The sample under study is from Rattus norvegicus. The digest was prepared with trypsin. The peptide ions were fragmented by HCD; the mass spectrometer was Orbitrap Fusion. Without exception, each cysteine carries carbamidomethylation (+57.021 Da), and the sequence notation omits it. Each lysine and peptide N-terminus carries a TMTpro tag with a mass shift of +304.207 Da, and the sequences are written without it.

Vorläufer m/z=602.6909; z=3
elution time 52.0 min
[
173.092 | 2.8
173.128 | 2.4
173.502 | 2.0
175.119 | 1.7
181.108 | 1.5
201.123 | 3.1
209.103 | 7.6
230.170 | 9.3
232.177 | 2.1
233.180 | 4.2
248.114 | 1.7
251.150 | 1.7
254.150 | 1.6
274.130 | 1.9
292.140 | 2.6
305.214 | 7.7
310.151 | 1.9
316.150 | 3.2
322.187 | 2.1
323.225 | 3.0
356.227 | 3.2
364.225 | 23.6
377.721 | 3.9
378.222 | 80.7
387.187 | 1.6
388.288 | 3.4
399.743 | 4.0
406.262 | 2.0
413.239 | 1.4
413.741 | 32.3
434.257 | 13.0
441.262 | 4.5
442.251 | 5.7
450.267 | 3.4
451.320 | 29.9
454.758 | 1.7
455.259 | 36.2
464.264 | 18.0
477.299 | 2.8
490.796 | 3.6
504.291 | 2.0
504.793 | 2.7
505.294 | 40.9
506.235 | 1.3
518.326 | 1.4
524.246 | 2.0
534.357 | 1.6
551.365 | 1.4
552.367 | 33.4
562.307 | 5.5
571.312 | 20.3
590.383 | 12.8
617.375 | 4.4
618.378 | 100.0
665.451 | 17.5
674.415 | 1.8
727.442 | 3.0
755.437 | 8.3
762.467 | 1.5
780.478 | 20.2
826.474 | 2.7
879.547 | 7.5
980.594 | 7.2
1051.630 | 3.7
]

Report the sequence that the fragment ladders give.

The neutral mass is 1805.051 Da for the 3+ precursor at m/z 602.6909.

Stepping through the y ions from the C-terminus, beginning from water plus a proton (19.018):
y1 451.320: +432.302 = K(+304.21)
y2 552.367: +101.047 = T
y3 665.451: +113.084 = L/I
y4 780.478: +115.027 = D
y5 879.547: +99.069 = V
y6 980.594: +101.047 = T
y7 1051.630: +71.036 = A
MH+ - last y ion: 754.43 = a stretch that the mass alone does not identify

The b series goes from the N-terminus, and its starting value is a proton (1.007):
b1 434.257: +433.250 = E with the terminal +304.21
b2 505.294: +71.037 = A
b3 618.378: +113.084 = L/I
b4 755.437: +137.059 = H
b5 826.474: +71.037 = A

The peptide EALHATVDLTK is the match, with a theoretical mass of 1805.054 Da. These steps cannot tell L from I.

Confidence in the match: very high
Labelled peaks:
173.092,int(AT)
173.128,int(TV-28)
181.108,int(HA-28)
201.123,int(TV)
209.103,int(HA)
251.150,int(LH)
292.140,int(HAT-18)
305.214,tag ion
310.151,int(HAT)
316.150,int(TVD)
322.187,int(ALH)
378.222,b4(2+)
387.187,int(ATVD)
406.262,a1
413.741,b5(2+)
434.257,b1
451.320,y1
455.259,b6-18(2+)
464.264,b6(2+)
477.299,a2
490.796,y6(2+)
504.793,b7-18(2+)
505.294,b2
534.357,y2-18
552.367,y2
562.307,b8-18(2+)
571.312,b8(2+)
590.383,a3
618.378,b3
665.451,y3
727.442,a4
755.437,b4
762.467,y4-18
780.478,y4
826.474,b5
879.547,y5
980.594,y6
1051.630,y7